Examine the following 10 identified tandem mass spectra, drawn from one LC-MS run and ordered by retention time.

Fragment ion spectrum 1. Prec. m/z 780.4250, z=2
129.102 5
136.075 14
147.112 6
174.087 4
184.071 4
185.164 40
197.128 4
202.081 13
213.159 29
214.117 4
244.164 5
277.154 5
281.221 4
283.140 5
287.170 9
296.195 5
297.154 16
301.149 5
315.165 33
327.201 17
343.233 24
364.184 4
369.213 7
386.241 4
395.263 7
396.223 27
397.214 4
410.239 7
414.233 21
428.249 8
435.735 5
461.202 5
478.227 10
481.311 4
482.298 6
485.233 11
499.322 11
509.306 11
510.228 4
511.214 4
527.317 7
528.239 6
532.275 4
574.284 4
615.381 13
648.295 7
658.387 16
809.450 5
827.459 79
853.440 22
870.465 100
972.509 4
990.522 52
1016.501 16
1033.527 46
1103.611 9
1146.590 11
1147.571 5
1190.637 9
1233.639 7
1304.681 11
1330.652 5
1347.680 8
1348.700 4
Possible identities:
  LVNSLYPDGSK[Carbamyl]PVK (85%)
Molecular formula: C70H114N18O22 | Share of listed intensity explained: 64% | Observed mass: 1558.835 Da
Fragment annotation:
147.112  y1
343.233  y3
658.387  y6
870.465  y8
435.735  y8^2
1033.527  y9
1233.639  y11
1347.680  y12
213.159  b2
327.201  b3
414.233  b4
527.317  b5
129.102  y1-H2O
853.440  y8-NH3
1016.501  y9-NH3
1330.652  y12-NH3
396.223  b4-H2O
509.306  b5-H2O
185.164  a2
386.241  a4
499.322  a5
174.087  int(NS-CO)
184.071  int(NS-H2O)
197.128  int(PV)
202.081  int(NS)
214.117  int(VN)
277.154  int(LY)
283.140  int(VNS-H2O)
297.154  int(NSL-H2O)
301.149  int(VNS)
315.165  int(NSL)
364.184  int(SLY)
478.227  int(NSLY)
528.239  int(PDGSK[Carbamyl])
136.075  immonium Y

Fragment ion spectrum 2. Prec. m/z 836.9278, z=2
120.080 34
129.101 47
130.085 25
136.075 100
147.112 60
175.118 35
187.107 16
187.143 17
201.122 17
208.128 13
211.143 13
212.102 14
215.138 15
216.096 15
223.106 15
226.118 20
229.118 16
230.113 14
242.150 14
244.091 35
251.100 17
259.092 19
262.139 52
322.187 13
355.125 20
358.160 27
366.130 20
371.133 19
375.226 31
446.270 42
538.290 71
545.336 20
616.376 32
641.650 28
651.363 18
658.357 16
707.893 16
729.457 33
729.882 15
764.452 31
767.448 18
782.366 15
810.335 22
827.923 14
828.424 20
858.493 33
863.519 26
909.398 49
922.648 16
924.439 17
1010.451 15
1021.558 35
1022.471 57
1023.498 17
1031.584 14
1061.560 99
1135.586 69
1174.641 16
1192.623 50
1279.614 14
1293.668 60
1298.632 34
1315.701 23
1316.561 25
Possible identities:
  [Formyl]-TEVSNNHVLIYLDK (85%)
Molecular formula: C74H117N19O25 | Share of listed intensity explained: 48% | Observed mass: 1671.841 Da
Fragment annotation:
147.112  y1
262.139  y2
375.226  y3
538.290  y4
651.363  y5
764.452  y6
863.519  y7
1315.701  y11
658.357  y11^2
707.893  y12^2
259.092  b2
358.160  b3
810.335  b7
909.398  b8
1022.471  b9
1135.586  b10
1298.632  b11
129.101  y1-H2O
130.085  y1-NH3
827.923  p-H2O^2
828.424  p-NH3^2
187.107  int(VS)
201.122  int(EV-CO)
229.118  int(EV)
136.075  immonium Y

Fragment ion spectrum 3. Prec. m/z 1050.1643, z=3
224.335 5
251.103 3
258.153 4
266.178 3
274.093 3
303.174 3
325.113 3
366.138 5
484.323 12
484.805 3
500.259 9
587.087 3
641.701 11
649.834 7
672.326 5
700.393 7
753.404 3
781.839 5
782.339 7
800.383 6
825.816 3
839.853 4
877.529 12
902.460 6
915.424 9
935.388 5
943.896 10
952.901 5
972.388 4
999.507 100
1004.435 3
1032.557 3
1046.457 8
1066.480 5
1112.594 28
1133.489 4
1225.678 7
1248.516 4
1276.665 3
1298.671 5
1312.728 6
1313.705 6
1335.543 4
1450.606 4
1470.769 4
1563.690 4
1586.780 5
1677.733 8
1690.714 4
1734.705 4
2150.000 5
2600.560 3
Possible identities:
  RTPSTEGADMSDSNLDGTSILPSDSEPLVR at M+1 (98%)
Molecular formula: C128H211N37O53S | Share of listed intensity explained: 64% | Observed mass: 3147.471 Da (M+1 peak)
Fragment annotation:
484.323  y4
700.393  y6
902.460  y8
999.507  y9
500.259  y9^2
1112.594  y10
1225.678  y11
1312.728  y12
1470.769  y14
258.153  b2
672.326  b6
800.383  b8
915.424  b9
1046.457  b10
1133.489  b11
1248.516  b12
1335.543  b13
781.839  b15^2
1734.705  b17
952.901  b19-H2O^2
1066.480  b21-NH3^2
782.339  b15^2 isotope

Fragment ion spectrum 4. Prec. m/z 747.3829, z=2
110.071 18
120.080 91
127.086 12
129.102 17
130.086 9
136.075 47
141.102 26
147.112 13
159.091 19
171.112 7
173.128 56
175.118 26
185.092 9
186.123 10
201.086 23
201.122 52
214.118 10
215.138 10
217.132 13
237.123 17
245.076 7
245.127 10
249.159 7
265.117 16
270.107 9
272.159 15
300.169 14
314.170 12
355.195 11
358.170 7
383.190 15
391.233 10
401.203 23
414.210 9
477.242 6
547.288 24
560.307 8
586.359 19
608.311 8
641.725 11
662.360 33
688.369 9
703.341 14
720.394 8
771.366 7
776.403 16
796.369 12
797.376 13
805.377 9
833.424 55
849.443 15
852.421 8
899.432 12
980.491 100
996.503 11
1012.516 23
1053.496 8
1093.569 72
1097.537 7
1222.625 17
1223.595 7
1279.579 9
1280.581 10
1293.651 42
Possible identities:
  TVAEIFGNPNYLR (90%)
Molecular formula: C68H104N18O20 | Share of listed intensity explained: 58% | Observed mass: 1492.751 Da
Fragment annotation:
175.118  y1
662.360  y5
776.403  y6
833.424  y7
980.491  y8
1093.569  y9
547.288  y9^2
1222.625  y10
1293.651  y11
201.122  b2
272.159  b3
401.203  b4
383.190  b4-H2O
173.128  a2
171.112  int(VA)
201.086  int(AE)
314.170  int(AEI)
120.080  immonium F
136.075  immonium Y

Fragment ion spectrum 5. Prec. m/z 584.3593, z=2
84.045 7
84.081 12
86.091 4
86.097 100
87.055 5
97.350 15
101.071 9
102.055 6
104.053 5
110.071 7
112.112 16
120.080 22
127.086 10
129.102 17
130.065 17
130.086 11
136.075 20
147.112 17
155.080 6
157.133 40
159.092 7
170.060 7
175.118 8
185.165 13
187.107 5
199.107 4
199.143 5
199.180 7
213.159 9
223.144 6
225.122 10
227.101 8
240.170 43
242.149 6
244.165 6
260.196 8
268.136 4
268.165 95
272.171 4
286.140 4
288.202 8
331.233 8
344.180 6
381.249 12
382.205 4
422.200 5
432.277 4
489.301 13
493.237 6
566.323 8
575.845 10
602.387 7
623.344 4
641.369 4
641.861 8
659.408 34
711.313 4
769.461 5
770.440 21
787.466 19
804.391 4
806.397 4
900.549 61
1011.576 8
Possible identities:
  [Delta:H(2)C(2)]-LQIQGLGTALK (90%)
Share of listed intensity explained: 63% | Observed mass: 1166.704 Da
Fragment annotation:
147.112  y1
260.196  y2
331.233  y3
432.277  y4
489.301  y5
602.387  y6
659.408  y7
787.466  y8
900.549  y9
268.165  b2
381.249  b3
566.323  b5
129.102  y1-H2O
130.086  y1-NH3
769.461  y8-H2O
770.440  y8-NH3
1011.576  y10-NH3
112.112  a1
240.170  a2
575.845  p-NH3^2
242.149  int(QI)
84.045  immonium Q-NH3
84.081  immonium K-NH3
86.097  immonium L/I
101.071  immonium Q

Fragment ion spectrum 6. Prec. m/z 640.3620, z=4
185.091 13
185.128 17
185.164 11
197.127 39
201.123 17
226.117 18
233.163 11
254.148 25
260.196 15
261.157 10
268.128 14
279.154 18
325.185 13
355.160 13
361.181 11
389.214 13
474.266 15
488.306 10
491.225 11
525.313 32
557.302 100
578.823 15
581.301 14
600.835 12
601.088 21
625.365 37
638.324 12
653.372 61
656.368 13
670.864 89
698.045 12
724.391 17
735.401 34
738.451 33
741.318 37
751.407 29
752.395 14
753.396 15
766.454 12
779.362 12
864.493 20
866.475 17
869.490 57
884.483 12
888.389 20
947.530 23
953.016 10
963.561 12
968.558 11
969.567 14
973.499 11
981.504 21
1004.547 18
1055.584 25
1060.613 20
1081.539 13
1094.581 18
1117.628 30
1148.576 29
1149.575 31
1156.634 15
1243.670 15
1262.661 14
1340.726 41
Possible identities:
  VGPVLSVSHGIGIPSTSVMLHEVIK at M+2 (98%)
Molecular formula: C115H194N30O33S | Share of listed intensity explained: 34% | Observed mass: 2557.419 Da (M+2 peak)
Fragment annotation:
260.196  y2
488.306  y4
625.365  y5
738.451  y6
869.490  y7
968.558  y8
1055.584  y9
1156.634  y10
578.823  y10^2
1243.670  y11
1340.726  y12
670.864  y12^2
953.016  y18^2
735.401  y21^3
600.835  y23^4
254.148  b3
601.088  y23^4 isotope
969.567  y8 isotope

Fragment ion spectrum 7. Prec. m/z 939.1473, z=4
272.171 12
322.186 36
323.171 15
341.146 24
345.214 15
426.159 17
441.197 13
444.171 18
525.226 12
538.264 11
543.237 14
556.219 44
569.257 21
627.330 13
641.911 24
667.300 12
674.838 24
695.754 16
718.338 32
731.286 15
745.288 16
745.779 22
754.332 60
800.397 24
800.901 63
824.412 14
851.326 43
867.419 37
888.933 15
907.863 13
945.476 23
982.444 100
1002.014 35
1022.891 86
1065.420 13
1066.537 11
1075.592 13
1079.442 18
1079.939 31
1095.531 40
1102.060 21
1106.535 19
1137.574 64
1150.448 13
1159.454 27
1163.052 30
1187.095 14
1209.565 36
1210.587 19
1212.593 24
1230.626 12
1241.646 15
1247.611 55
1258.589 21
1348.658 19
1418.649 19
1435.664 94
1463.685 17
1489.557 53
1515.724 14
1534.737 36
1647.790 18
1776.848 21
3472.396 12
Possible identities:
  GDAC[Carbamidomethyl]KDDFDHDNVPDIDDIC[Carbamidomethyl]PENIDISETDFR at M+1 (99%)
Molecular formula: C155H230N42O63S2 | Share of listed intensity explained: 50% | Observed mass: 3752.560 Da (M+1 peak)
Fragment annotation:
322.186  y2
538.264  y4
667.300  y5
754.332  y6
867.419  y7
982.444  y8
1095.531  y9
1209.565  y10
1435.664  y12
718.338  y12^2
426.159  b11^3
695.754  b12^2
1489.557  b13
745.288  b13^2
851.326  b15^2
907.863  b16^2
1022.891  b18^2
1079.442  b19^2
1159.454  b20^2
1418.649  y12-NH3
1150.448  b20-H2O^2
341.146  int(PEN)
441.197  int(PDID)
569.257  int(PENID)
1079.939  b19^2 isotope

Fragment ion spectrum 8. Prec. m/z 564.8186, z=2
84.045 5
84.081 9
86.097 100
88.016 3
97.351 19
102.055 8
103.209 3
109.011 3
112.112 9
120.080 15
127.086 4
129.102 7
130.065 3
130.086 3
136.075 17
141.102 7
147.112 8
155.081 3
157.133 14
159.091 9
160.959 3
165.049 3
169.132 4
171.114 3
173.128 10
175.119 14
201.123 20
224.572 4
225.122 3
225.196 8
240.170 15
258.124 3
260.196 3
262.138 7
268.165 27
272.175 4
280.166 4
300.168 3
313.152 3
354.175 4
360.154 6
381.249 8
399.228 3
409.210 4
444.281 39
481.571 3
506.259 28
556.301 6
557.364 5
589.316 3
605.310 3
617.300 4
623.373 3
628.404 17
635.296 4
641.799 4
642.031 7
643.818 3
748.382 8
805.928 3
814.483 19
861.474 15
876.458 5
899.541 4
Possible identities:
  [Delta:H(2)C(2)]-LQLLEPFDK (90%)
Share of listed intensity explained: 50% | Observed mass: 1127.623 Da
Fragment annotation:
147.112  y1
262.138  y2
409.210  y3
506.259  y4
635.296  y5
748.382  y6
861.474  y7
268.165  b2
381.249  b3
623.373  b5
129.102  y1-H2O
130.086  y1-NH3
617.300  y5-H2O
112.112  a1
240.170  a2
556.301  p-NH3^2
360.154  int(PFD)
84.045  immonium E-H2O
84.081  immonium K-NH3
86.097  immonium L/I
102.055  immonium E
120.080  immonium F

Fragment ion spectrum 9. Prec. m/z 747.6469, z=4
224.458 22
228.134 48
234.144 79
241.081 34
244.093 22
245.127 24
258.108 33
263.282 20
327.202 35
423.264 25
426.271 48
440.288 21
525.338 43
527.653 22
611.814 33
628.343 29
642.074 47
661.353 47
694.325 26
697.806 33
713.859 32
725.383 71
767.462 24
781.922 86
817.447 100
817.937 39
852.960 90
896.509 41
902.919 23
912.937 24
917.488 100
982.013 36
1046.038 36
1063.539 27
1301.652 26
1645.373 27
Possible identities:
  VVVQVLEEEQEAALQVTRPTMMTAVSK at M+1 (90%)
Molecular formula: C128H220N34O43S2 | Share of listed intensity explained: 64% | Observed mass: 2986.558 Da (M+1 peak)
Fragment annotation:
234.144  y2
611.814  y11^2
661.353  y12^2
725.383  y13^2
781.922  y14^2
817.447  y15^2
852.960  y16^2
917.488  y17^2
1046.038  y19^2
426.271  b4
525.338  b5
767.462  b7
896.509  b8
228.134  int(VQ)
258.108  int(EQ)
327.202  int(VVQ)
440.288  int(VQVL)

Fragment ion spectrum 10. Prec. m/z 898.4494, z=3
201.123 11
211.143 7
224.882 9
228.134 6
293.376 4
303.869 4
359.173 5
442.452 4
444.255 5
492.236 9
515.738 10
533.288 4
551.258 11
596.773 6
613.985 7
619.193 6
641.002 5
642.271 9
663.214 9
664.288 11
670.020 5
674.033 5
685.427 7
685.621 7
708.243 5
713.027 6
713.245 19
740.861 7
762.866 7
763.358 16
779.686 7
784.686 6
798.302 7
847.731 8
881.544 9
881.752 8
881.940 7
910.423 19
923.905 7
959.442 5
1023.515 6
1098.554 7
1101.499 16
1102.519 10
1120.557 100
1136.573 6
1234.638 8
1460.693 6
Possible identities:
  VTEIDNSAEAAINMLPLFVGDWMR at M+1 (85%)
Molecular formula: C119H186N30O37S2 | Share of listed intensity explained: 47% | Observed mass: 2692.326 Da (M+1 peak)
Fragment annotation:
492.236  y3
664.288  y5
763.358  y6
910.423  y7
1023.515  y8
1120.557  y9
201.123  b2
959.442  b9
1101.499  b11
1460.693  y12-H2O
211.143  int(LP)
228.134  int(IN)
359.173  int(INM)

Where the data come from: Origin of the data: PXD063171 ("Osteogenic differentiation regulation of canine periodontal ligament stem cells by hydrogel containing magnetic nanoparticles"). Origin (species): Canis lupus lupus. Recorded for this sample: material: periodontal ligament stem cells. Protein cleavage by trypsin. Instrument: Q Exactive.